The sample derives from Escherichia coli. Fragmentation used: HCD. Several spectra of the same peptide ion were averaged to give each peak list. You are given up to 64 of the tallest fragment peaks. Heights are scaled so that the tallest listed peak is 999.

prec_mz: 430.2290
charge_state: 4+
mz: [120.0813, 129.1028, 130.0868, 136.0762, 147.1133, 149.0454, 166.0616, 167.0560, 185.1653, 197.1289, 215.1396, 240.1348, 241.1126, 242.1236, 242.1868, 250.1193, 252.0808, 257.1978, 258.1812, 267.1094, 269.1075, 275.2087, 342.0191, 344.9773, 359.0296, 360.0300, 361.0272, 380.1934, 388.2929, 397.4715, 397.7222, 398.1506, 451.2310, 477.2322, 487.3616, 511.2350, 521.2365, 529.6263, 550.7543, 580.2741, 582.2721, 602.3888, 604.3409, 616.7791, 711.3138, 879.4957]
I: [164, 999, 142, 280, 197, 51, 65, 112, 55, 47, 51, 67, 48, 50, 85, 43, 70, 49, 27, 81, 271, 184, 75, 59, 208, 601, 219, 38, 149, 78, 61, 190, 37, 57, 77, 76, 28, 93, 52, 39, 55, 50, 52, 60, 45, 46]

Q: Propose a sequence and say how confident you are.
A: MHELAEKNYDVIKK (confident, 99%)

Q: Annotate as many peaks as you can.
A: 129.1028 y1-H2O+; 130.0868 y1-NH3+; 136.0762 Y immonium; 147.1133 y1+; 241.1126 a2+; 257.1978 y2-H2O+; 258.1812 y2-NH3+; 269.1075 b2+; 275.2087 y2+; 380.1934 int HEL; 388.2929 y3+; 397.4715 y13++++; 397.7222 y13++++ iso1; 398.1506 b3+; 451.2310 int HELA; 477.2322 b8++; 487.3616 y4+; 511.2350 b4+; 521.2365 int KNYD; 529.6263 y13+++; 582.2721 b5+; 602.3888 y5+; 604.3409 y10++; 711.3138 b6+; 879.4957 y7+